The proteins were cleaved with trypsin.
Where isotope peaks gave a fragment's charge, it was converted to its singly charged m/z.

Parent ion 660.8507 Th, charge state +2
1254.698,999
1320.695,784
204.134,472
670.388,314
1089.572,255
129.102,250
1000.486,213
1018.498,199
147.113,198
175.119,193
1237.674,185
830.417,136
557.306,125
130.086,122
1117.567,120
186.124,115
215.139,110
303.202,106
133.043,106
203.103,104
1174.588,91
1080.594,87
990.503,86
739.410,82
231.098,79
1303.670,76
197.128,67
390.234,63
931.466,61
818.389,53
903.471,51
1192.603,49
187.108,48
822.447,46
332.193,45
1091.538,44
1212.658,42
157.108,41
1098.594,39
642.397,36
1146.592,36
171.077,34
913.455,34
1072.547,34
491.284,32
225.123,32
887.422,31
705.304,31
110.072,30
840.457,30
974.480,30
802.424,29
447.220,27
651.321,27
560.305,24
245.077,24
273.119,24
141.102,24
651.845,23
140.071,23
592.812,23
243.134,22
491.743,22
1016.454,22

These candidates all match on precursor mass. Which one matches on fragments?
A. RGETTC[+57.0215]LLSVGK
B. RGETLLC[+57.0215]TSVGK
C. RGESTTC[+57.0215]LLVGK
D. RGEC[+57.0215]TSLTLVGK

B, which is RGETLLC[+57.0215]TSVGK. b and y ions that find a matching peak: 10 for A, 12 for B, 6 for C and 6 for D.

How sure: very strong
Peaks accounted for:
* 129.102 = y1-H2O
* 130.086 = y1-NH3
* 133.043 = imm(C(cam))
* 147.113 = y1
* 186.124 = y2-H2O
* 187.108 = y2-NH3
* 204.134 = y2
* 303.202 = y3
* 390.234 = y4
* 491.284 = y5
* 557.306 = b5
* 642.397 = a6
* 651.845 = precursor-H2O(2+)
* 670.388 = b6
* 802.424 = a7
* 830.417 = b7
* 903.471 = a8
* 913.455 = b8-H2O
* 931.466 = b8
* 990.503 = a9
* 1000.486 = b9-H2O
* 1018.498 = b9
* 1089.572 = a10
* 1117.567 = b10
* 1146.592 = y11-H2O
* 1174.588 = b11
* 1320.695 = precursor